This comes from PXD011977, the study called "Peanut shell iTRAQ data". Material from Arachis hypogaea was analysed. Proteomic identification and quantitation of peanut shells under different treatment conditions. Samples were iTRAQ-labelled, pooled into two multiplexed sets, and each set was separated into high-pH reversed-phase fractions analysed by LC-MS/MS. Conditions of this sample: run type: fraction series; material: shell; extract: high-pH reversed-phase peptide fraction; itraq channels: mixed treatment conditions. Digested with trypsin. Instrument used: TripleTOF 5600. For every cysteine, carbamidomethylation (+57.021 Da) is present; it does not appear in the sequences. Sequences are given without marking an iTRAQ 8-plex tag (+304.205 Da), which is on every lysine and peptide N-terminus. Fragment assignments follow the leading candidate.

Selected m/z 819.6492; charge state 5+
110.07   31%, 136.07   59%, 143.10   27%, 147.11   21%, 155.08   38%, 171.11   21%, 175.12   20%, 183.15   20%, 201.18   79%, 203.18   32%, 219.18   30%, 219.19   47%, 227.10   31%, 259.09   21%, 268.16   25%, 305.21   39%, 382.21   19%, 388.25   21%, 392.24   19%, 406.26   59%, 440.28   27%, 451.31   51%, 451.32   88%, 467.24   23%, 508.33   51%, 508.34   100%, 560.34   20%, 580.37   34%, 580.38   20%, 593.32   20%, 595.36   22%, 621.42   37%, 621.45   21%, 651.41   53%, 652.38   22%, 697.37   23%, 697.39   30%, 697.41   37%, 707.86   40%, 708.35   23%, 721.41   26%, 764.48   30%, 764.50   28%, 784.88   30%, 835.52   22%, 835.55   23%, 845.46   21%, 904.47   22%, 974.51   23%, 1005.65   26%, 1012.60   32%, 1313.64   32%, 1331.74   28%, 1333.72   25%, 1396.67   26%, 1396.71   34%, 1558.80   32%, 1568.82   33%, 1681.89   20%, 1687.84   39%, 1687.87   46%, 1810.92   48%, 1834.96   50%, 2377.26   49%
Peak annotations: y1 at 451.32 | y2 at 580.37 | y3 at 651.41 | y4 at 764.48 | y5 at 835.52 | b1 at 406.26 | b3 at 560.34 | b4 at 697.39 | b9 at 1313.64 | b10^2 at 707.86 | b12^2 at 784.88 | b14 at 1810.92 | y25-H2O^2 at 1331.74 | b10-H2O at 1396.67 | Imm-H at 110.07
Proposed peptides:
* TPGHPENFETPGIEVTTGPLGQGIANAVGLALAEK, 90%
Molecular formula: C168[13C]14H293N47[15N]2O57
Explained intensity: 27%
Backbone bonds with an ion: 12 of 34
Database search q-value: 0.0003
Precursor neutral mass: 4093.210 Da
Stretches of unproven order: P2-G3, P5-E9, P11-G12, I13-E14, V15-L30